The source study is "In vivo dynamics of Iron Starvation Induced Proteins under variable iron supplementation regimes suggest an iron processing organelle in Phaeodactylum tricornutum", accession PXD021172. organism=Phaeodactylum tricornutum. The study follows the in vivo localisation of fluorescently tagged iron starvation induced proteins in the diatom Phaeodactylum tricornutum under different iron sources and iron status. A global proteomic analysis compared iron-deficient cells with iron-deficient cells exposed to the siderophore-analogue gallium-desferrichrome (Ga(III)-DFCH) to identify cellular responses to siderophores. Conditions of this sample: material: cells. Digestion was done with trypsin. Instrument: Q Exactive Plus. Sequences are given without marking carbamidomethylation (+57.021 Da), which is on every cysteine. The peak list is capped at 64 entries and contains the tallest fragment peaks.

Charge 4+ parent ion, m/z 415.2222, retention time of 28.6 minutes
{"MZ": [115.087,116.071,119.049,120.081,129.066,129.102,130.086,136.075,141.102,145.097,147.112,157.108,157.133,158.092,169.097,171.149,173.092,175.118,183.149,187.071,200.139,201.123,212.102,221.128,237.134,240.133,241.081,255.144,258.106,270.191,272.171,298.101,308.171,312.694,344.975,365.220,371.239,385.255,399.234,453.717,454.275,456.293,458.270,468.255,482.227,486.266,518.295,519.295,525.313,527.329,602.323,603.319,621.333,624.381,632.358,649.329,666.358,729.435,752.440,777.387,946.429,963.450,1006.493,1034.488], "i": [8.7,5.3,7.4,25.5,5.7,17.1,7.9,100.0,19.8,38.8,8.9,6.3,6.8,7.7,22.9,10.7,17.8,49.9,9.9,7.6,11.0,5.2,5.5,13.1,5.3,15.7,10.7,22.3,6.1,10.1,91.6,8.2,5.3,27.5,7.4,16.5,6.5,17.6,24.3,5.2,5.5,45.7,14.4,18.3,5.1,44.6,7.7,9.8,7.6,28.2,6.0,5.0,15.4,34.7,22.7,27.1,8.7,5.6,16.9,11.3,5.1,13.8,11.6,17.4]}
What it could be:
#1 RIESYQEGAPAAIPR (prob. 99%)
Molecular formula: C72H116N22O23
Error: +0.8 ppm
Matched intensity: 70%
From protein: Carbonic anhydrase (CA, Q945G8)
Protein positions: 225-239
Measured neutral mass: 1656.860 Da
Identified fragments:
m/z 136.075: immonium Y
m/z 272.171: y2
m/z 175.118: y1
m/z 456.293: y4
m/z 486.266: b4
m/z 624.381: y6
m/z 527.329: y5
m/z 312.694: y6^2+
m/z 649.329: b5
m/z 399.234: b3
m/z 169.097: int(AP)
m/z 255.144: y2-NH3
m/z 141.102: int(AP-CO)
m/z 468.255: b4-H2O
m/z 385.255: y3
m/z 1034.488: b9
m/z 752.440: y8
m/z 240.133: int(APA)
m/z 621.333: a5
m/z 458.270: a4
m/z 963.450: b8
m/z 1006.493: a9
m/z 777.387: b6
m/z 270.191: b2
m/z 158.092: y1-NH3
m/z 187.071: int(EG)
m/z 371.239: a3
m/z 157.108: y1-H2O
m/z 258.106: int(QE)
m/z 129.066: int(GA)
m/z 453.717: b7^2+
m/z 482.227: b8^2+
m/z 946.429: b8-NH3